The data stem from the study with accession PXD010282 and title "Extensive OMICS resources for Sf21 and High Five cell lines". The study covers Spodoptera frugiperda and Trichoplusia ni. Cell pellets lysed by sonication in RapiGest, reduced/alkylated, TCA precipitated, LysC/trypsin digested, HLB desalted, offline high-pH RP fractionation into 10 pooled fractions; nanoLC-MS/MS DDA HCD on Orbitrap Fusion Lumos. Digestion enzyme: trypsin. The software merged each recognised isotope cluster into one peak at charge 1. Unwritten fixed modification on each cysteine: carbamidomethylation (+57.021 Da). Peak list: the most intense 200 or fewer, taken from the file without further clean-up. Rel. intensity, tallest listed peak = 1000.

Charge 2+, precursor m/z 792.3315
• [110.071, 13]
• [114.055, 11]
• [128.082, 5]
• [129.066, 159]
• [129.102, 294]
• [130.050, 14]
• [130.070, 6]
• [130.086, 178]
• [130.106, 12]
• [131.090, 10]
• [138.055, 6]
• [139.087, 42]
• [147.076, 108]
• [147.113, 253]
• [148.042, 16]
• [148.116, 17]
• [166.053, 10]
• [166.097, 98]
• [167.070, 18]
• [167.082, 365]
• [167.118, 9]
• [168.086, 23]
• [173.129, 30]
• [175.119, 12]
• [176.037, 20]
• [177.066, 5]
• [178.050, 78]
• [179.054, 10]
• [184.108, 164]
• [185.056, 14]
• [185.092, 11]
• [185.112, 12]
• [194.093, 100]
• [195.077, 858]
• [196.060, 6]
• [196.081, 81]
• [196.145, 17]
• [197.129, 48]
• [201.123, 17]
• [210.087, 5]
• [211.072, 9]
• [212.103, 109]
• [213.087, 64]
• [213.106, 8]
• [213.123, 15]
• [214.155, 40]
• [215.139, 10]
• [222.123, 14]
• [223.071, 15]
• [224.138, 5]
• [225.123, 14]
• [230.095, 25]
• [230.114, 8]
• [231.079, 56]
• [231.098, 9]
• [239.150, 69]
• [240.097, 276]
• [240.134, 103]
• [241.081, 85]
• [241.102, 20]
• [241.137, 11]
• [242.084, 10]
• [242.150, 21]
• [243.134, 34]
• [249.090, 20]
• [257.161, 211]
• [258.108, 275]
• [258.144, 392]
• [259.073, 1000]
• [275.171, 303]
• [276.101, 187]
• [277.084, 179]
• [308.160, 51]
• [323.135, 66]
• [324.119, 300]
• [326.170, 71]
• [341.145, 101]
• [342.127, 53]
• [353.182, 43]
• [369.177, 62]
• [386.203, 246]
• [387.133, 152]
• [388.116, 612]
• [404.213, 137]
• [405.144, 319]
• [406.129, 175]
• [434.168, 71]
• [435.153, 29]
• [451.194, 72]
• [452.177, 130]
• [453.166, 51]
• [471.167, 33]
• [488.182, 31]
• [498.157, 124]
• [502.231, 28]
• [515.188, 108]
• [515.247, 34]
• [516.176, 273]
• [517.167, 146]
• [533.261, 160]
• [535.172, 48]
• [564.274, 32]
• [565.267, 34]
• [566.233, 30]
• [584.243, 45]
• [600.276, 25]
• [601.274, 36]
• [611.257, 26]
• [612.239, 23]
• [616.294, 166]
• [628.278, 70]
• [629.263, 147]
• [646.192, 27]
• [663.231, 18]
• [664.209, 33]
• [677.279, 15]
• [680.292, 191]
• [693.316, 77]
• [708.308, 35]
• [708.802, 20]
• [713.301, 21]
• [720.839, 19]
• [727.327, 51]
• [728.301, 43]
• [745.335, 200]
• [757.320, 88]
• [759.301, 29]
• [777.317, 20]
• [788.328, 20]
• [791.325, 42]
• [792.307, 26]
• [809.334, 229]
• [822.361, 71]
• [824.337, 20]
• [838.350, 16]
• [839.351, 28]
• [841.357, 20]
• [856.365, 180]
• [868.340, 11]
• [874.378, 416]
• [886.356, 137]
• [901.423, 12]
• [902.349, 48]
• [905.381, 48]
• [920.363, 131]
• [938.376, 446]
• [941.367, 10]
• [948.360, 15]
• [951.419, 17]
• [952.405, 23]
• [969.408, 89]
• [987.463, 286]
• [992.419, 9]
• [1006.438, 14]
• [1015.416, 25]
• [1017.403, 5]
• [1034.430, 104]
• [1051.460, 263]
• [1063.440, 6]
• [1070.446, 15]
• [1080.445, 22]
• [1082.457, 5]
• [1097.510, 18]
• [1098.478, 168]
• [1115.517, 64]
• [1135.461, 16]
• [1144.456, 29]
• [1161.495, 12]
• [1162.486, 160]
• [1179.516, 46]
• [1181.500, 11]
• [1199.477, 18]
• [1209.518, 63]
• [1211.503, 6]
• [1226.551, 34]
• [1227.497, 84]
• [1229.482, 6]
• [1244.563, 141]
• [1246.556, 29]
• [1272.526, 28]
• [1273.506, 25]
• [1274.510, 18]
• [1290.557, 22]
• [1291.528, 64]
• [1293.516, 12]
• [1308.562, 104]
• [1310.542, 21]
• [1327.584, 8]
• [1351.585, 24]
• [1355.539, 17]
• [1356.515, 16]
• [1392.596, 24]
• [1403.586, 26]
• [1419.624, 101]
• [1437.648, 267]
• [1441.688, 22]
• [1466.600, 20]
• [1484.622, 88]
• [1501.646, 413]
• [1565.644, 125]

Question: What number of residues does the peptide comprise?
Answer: Its length is 12 residues.

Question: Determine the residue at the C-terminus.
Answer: That is lysine (K).

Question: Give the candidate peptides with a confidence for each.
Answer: QM(+15.99)EQIEEM(+15.99)EEQK
Confidence: 0.99
Not ruled out: none close

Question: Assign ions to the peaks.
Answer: 147.113 -> y1 +K, 275.171 -> y2 +Q, 404.213 -> y3 +E, 533.261 -> y4 +E, 680.292 -> y5 +M(+15.99), 809.334 -> y6 +E, 938.376 -> y7 +E, 1051.460 -> y8 +I, 1179.516 -> y9 +Q, 1308.562 -> y10 +E, 728.301 -> y11++ +M(+15.99), 276.101 -> b2 +QM(+15.99), 405.144 -> b3 +E, 129.102 -> y1-H2O, 130.086 -> y1-NH3, 257.161 -> y2-H2O, 258.144 -> y2-NH3, 386.203 -> y3-H2O, 515.247 -> y4-H2O, 616.294 -> y5-CH4SO, 745.335 -> y6-CH4SO, 874.378 -> y7-CH4SO, 920.363 -> y7-H2O, 987.463 -> y8-CH4SO, 1034.430 -> y8-NH3, 1115.517 -> y9-CH4SO, 1162.486 -> y9-NH3, 1244.563 -> y10-CH4SO, 1290.557 -> y10-H2O, 1291.528 -> y10-NH3, 212.103 -> b2-CH4SO, 259.073 -> b2-NH3, 341.145 -> b3-CH4SO, 387.133 -> b3-H2O, 388.116 -> b3-NH3, 515.188 -> b4-H2O, 516.176 -> b4-NH3, 628.278 -> b5-H2O, 629.263 -> b5-NH3, 757.320 -> b6-H2O, 886.356 -> b7-H2O, 214.155 -> int. QI-CO, 215.139 -> int. IE-CO, 225.123 -> int. IE-H2O, 230.114 -> int. EQ-CO, 240.097 -> int. EQ-H2O, 242.150 -> int. QI, 243.134 -> int. IE, 249.090 -> int. M(+15.99)E-CO, 258.108 -> int. EQ, 277.084 -> int. M(+15.99)E, 406.129 -> int. EEM(+15.99), 535.172 -> int. EEM(+15.99)E, 131.090 -> y1-NH3 iso1, 148.116 -> y1 iso1, 213.106 -> b2-CH4SO iso1, 241.102 -> int. EQ-H2O iso1

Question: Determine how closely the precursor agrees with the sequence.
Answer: We calculate m/z 792.3318, so the error is -0.4 ppm.

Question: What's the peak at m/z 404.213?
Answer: The ion y3 accounts for m/z 404.213: the last 3 residues (EQK), charge 1+.

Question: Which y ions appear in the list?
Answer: y1, y2, y3, y4, y5, y6, y7, y8, y9, y10 and y11.